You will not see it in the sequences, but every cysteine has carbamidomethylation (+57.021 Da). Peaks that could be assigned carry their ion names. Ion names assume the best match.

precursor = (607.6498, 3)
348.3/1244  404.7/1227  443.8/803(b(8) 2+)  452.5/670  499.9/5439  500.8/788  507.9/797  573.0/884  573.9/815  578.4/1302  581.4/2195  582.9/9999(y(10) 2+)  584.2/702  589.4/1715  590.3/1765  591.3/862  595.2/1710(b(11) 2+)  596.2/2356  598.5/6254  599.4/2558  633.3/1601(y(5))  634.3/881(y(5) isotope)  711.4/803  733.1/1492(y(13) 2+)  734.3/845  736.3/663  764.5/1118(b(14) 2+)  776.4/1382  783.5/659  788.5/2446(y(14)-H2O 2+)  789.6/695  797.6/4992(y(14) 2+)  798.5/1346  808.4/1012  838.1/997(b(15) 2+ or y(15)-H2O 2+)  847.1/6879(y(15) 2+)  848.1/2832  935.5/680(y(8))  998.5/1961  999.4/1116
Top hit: KVEGDKTQSSQPEIFK
Confidence in the match: 99%
PTMs: none
Elemental formula: C79H129N21O28
Monoisotopic mass: 1819.9316 Da
Explained intensity: 43%
Cleavages seen: 7 of 15
Observed mass: 1819.928 Da
Order taken from the database: G4-K6, T7-Q8, S9-Q11, P12-I14, F15-K16

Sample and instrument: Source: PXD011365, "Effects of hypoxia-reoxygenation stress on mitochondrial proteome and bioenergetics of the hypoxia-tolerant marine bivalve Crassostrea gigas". Sample origin: Magallana gigas. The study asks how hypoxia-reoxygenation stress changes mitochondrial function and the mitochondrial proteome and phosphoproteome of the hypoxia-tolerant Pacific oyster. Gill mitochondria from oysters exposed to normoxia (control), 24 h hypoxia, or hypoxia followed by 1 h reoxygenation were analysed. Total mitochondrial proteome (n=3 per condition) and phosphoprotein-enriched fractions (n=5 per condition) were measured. Experimental condition: material: gill mitochondria; extract: phosphoprotein-enriched mitochondrial proteins. Digestion protease: trypsin. The fragment scans are low resolution (about ±0.5 m/z).